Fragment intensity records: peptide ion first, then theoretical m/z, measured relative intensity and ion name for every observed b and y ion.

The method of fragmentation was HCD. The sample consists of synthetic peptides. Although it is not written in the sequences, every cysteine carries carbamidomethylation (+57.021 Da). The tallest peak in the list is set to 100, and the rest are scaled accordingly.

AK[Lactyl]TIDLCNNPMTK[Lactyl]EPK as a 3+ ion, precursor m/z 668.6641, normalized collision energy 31
147.1128(24) "y1"
187.1077(9) "y3++"
244.1656(82) "y2"
272.1605(100) "b2"
357.7053(8) "b6++"
373.2082(36) "y3"
451.7362(73) "y7++"
573.3243(6) "y4"
601.3192(34) "b5"
674.3719(42) "y5"
805.4124(42) "y6"
902.4652(96) "y7"
1016.5081(31) "y8"
1199.5725(8) "b10"
1290.5817(3) "y10"

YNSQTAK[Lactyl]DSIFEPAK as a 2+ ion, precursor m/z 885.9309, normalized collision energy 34
147.1128(17) "y1"
218.1499(14) "y2"
278.1135(34) "b2"
315.2027(100) "y3"
365.1456(17) "b3"
444.2453(14) "y4"
591.3137(27) "y5"
594.2518(3) "b5"
704.3978(6) "y6"
791.4298(25) "y7"
906.4567(30) "y8"
1106.5729(32) "y9"
1177.6100(28) "y10"
1278.6576(30) "y11"
1493.7482(9) "y13"

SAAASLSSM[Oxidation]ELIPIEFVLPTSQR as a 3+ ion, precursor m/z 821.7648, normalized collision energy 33
159.0764(7) "b2"
175.1190(15) "y1"
230.1135(12) "b3"
294.6586(8) "y5++"
301.1506(6) "b4"
303.1775(2) "y2"
351.2007(4) "y6++"
388.1827(3) "b5"
390.2096(3) "y3"
491.2572(4) "y4"
501.2667(4) "b6"
588.2988(100) "b7"
588.3100(100) "y5"
643.8588(2) "y11++"
701.3940(46) "y6"
800.4625(28) "y7"
938.4979(3) "y16++"
947.5309(30) "y8"
951.4088(14) "b10"
1064.4928(12) "b11"
1076.5735(37) "y9"
1177.5769(12) "b12"
1189.6576(6) "y10"
1286.7103(55) "y11"
1399.7944(2) "y12"

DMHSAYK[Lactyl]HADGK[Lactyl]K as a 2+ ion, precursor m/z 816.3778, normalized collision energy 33
147.1128(14) "y1"
347.2289(15) "y2"
384.1336(90) "b3"
404.2504(62) "y3"
471.1656(34) "b4"
519.2773(28) "y4"
542.2028(23) "b5"
590.3144(39) "y5"
614.7562(7) "b10++"
624.8146(13) "y10++"
693.3441(66) "y11++"
705.2661(31) "b6"
727.3734(63) "y6"
743.3250(17) "b12++"
758.8643(23) "y12++"
905.3822(20) "b7"
927.4894(32) "y7"
1042.4410(10) "b8"
1090.5527(46) "y8"
1113.4781(10) "b9"
1161.5898(53) "y9"
1228.5051(26) "b10"
1248.6219(100) "y10"
1285.5266(9) "b11"
1385.6808(13) "y11"

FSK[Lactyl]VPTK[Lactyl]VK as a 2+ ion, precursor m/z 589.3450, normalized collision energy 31
147.1128(13) "y1"
235.1077(8) "b2"
246.1812(3) "y2"
322.7025(1) "y5++"
435.2238(26) "b3"
446.2973(6) "y3"
472.2948(2) "y7++"
515.8108(1) "y8++"
516.2922(4) "b8++"
534.2922(5) "b4"
547.3450(6) "y4"
644.3978(100) "y5"
743.4662(26) "y6"
932.5088(1) "b7"
943.5823(10) "y7"
1030.6143(5) "y8"

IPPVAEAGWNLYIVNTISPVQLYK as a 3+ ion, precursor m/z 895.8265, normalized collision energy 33
147.1128(90) "y1"
211.1441(100) "b2"
308.1969(31) "b3"
310.1761(17) "y2"
423.2602(27) "y3"
735.4036(23) "b8"
747.4399(36) "y6"
834.4720(77) "y7"
921.4828(13) "b9"
1035.5258(67) "b10"
1148.6099(34) "b11"
1162.6466(27) "y10"
1261.7151(21) "y11"
1311.6732(24) "b12"

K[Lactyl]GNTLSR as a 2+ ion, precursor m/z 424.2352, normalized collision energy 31
175.1190(22) "y1"
237.1214(1) "b4++"
258.1448(31) "b2"
262.1510(28) "y2"
337.1794(3) "b6++"
372.1878(16) "b3"
375.2350(16) "y3"
473.2354(7) "b4"
476.2827(32) "y4"
586.3195(1) "b5"
590.3256(44) "y5"
647.3471(100) "y6"

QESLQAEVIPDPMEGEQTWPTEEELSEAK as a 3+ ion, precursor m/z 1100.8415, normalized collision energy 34
147.1128(21) "y1"
218.1499(16) "y2"
258.1085(14) "b2"
434.2245(15) "y4"
547.3086(13) "y5"
676.3512(9) "y6"
786.3629(13) "b7"
885.4312(13) "b8"
1132.5369(100) "y10"
1318.6161(16) "y11"
1419.6638(11) "y12"

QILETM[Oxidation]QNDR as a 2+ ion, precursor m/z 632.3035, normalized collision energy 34
175.1190(69) "y1"
242.1499(52) "b2"
290.1459(12) "y2"
355.2340(12) "b3"
390.6689(10) "y6++"
404.1888(23) "y3"
532.2474(36) "y4"
679.2828(28) "y5"
780.3305(80) "y6"
909.3730(74) "y7"
1022.4572(100) "y8"
1135.5413(6) "y9"

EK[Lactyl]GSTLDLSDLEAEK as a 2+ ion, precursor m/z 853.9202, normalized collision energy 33
147.1128(41) "y1"
276.1554(19) "y2"
330.1660(52) "b2"
347.1925(47) "y3"
387.1874(19) "b3"
396.1927(8) "y7++"
474.2195(9) "b4"
476.2351(33) "y4"
589.3192(48) "y5"
704.3461(25) "y6"
791.3781(68) "y7"
904.4622(60) "y8"
1019.4891(100) "y9"
1132.5732(57) "y10"
1233.6208(42) "y11"
1320.6530(24) "y12"
1360.6478(8) "b12"
1377.6744(90) "y13"

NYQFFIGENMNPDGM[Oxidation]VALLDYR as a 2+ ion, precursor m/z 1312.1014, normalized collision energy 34
175.1190(23) "y1"
278.1135(13) "b2"
338.1823(100) "y2"
406.1721(56) "b3"
453.2092(15) "y3"
553.2405(17) "b4"
566.2933(6) "y4"
679.3774(6) "y5"
750.4145(16) "y6"
1053.5398(10) "y9"
1265.6195(20) "y11"
1510.7029(7) "y13"

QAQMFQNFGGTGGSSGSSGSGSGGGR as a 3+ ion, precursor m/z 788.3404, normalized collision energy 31
175.1190(100) "y1"
200.1030(10) "b2"
232.1404(3) "y2"
328.1616(25) "b3"
346.1833(5) "y4"
404.6808(9) "y10++"
459.2020(13) "b4"
490.2368(18) "y6"
577.2689(16) "y7"
606.2704(10) "b5"
634.2903(64) "y8"
721.3223(37) "y9"
734.3290(21) "b6"
808.3544(14) "y10"
815.3460(7) "y20++"
848.3719(21) "b7"
865.3759(13) "y11"
952.4079(25) "y12"
995.4404(18) "b8"
1039.4399(7) "y13"
1096.4614(3) "y14"
1153.4828(18) "y15"
1254.5305(2) "y16"
1267.5525(6) "b12"
1311.5520(2) "y17"
1368.5735(10) "y18"
1629.6848(3) "y20"
1729.7235(1) "b18"

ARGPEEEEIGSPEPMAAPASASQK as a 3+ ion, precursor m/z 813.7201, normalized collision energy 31
147.1128(98) "y1"
275.1714(4) "y2"
296.1585(1) "y6++"
344.6848(12) "y7++"
362.2034(18) "y3"
385.1774(10) "b7++"
433.2405(18) "y4"
449.6987(10) "b8++"
520.2725(19) "y5"
529.7686(82) "y11++"
578.2675(2) "b11++"
594.2899(10) "y12++"
626.7938(3) "b12++"
642.8163(12) "y13++"
686.3323(9) "y14++"
688.3624(100) "y7"
739.8416(1) "b14++"
759.3995(53) "y8"
830.4366(51) "y9"
876.3989(1) "b17++"
898.3901(33) "b8"
961.4772(12) "y10"
1011.4742(29) "b9"
1029.4702(2) "y20++"
1058.5299(77) "y11"
1068.4956(28) "b10"
1155.5277(46) "b11"
1187.5725(12) "y12"
1252.5804(2) "b12"
1284.6252(18) "y13"
1371.6573(1) "y14"
1381.6230(45) "b13"
1428.6787(1) "y15"
1609.7163(2) "b15"